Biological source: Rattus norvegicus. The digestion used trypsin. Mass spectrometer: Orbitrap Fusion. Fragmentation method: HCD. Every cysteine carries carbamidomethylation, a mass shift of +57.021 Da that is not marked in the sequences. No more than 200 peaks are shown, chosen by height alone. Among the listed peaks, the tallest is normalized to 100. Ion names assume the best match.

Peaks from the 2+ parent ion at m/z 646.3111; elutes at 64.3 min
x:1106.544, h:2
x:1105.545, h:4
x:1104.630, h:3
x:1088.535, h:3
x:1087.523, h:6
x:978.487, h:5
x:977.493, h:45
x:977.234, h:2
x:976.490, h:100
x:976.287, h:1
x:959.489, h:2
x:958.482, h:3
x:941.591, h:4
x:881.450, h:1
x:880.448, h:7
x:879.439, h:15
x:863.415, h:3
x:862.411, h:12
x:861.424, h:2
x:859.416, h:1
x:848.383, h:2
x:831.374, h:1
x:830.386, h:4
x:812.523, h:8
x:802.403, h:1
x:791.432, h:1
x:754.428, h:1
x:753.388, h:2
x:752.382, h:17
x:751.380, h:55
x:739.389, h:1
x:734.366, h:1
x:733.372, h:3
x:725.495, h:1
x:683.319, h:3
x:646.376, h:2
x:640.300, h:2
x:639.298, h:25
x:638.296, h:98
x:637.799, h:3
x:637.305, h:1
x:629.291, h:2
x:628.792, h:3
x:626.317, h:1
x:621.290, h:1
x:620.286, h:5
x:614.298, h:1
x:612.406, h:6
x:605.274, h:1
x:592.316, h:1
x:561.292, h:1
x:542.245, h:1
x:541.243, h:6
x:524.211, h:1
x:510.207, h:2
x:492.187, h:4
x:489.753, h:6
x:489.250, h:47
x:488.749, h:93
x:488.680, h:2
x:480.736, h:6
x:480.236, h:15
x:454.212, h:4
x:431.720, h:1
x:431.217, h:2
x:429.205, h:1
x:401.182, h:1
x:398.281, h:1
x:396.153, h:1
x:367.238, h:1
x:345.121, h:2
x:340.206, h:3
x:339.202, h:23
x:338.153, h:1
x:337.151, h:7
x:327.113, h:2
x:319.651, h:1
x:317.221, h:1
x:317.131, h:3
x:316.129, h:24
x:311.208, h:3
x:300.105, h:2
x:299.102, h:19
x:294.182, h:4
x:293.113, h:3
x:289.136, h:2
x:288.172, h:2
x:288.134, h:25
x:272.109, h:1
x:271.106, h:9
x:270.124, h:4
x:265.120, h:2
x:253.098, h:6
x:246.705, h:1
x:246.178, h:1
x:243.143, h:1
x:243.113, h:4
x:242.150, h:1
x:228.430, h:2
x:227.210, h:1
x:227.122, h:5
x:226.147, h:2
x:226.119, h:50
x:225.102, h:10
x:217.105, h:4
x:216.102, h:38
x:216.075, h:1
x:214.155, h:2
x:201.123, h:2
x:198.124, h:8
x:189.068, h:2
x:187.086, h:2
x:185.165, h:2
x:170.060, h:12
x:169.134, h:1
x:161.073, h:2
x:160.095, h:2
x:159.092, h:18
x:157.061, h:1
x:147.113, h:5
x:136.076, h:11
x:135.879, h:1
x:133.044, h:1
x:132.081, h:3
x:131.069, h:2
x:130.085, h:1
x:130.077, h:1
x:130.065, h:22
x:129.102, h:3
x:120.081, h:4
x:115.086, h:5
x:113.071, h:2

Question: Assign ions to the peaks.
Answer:
- 120.081: immonium F
- 129.102: y1-H2O
- 130.085: y1-NH3
- 133.044: immonium C(cam)
- 147.113: y1
- 159.092: immonium W
- 160.095: immonium W 13C
- 198.124: PQ-CO internal
- 214.155: QL-CO internal
- 226.119: PQ internal
- 227.122: PQ internal 13C
- 242.150: QL internal
- 288.134: a2
- 289.136: a2 13C
- 294.182: y2
- 316.129: b2
- 317.131: b2 13C
- 319.651: y5 2+
- 327.113: PSC-H2O internal
- 339.202: PQL internal
- 340.206: PQL internal 13C
- 345.121: PSC internal
- 431.217: y7-H2O 2+
- 431.720: y7-H2O 2+ 13C
- 454.212: y3
- 480.236: y8-NH3 2+
- 480.736: y8-NH3 2+ 13C
- 488.749: y8 2+
- 489.250: y8 2+ 13C
- 489.753: y8 2+ 13C2
- 524.211: b4-NH3
- 541.243: b4
- 542.245: b4 13C
- 620.286: y5-H2O
- 621.290: y5-H2O 13C
- 637.305: precursor-H2O 2+
- 637.799: precursor-NH3 2+
- 638.296: y5
- 639.298: y5 13C
- 640.300: y5 13C2
- 683.319: PQLPSC internal
- 733.372: b6-H2O
- 751.380: b6
- 752.382: b6 13C
- 753.388: b6 13C2
- 861.424: y7-H2O
- 862.411: y7-NH3
- 863.415: y7-NH3 13C
- 879.439: y7
- 880.448: y7 13C
- 881.450: y7 13C2
- 958.482: y8-H2O
- 959.489: y8-H2O 13C
- 976.490: y8
- 977.493: y8 13C
- 1087.523: y9-H2O
- 1088.535: y9-H2O 13C

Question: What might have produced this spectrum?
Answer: WEPQLPSCFK
Assignment confidence: confident, 99%
Runners-up: -

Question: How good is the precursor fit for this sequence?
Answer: The m/z calculates to 646.3106, so the error is +0.7 ppm.

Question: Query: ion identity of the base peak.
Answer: The peak at m/z 976.490 belongs to y8, i.e. the last 8 residues (PQLPSCFK), charge 1+.

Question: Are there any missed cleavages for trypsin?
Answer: None.